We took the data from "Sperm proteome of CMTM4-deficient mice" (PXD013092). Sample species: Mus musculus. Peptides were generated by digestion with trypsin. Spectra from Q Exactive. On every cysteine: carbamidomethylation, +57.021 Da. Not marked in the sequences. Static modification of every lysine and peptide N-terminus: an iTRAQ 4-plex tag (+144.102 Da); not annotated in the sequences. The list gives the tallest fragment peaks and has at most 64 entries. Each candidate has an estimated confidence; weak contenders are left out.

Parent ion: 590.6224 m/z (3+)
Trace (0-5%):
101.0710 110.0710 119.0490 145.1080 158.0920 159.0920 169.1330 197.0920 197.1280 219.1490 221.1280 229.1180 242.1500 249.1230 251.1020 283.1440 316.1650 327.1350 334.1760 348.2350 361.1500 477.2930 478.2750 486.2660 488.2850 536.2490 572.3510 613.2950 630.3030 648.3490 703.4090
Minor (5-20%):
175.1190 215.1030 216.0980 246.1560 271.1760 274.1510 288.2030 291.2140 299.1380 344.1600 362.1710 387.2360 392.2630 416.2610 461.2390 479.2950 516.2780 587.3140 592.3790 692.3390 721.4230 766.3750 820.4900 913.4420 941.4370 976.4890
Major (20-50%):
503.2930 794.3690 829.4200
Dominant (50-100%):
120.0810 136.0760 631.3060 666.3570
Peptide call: ELEDYFYYSQIR, 99%
Chemical formula: C80[13C]3H116N17[15N]O25 | Calculated monoisotopic mass: 1768.8430 Da | Mass error: +1.3 ppm | Cleavages seen: 11 of 11 | Protein: Cilia- and flagella-associated protein 251 (Cfap251, E9Q743) | Location: 1105-1116 | Protein's organism: Mus musculus
Peaks accounted for: 101.07 immonium Q | 120.08 immonium F | 136.08 immonium Y | 145.11 intact tag | 158.09 y1-17 | 175.12 y1 | 216.10 internal-SQ | 242.15 internal-QI | 246.16 a1 | 251.10 internal-YS | 271.18 y2-17 | 274.15 b1 | 288.20 y2 | 299.14 internal-YY-28 | 327.14 internal-YY | 387.24 b2 | 416.26 y3 | 486.27 y4-17 | 488.29 a3 | 503.29 y4 | 516.28 b3 | 613.30 b4-18 | 631.31 b4 | 648.35 y5-18 | 666.36 y5 | 766.38 a5 | 794.37 b5 | 829.42 y6 | 913.44 a6 | 941.44 b6 | 976.49 y7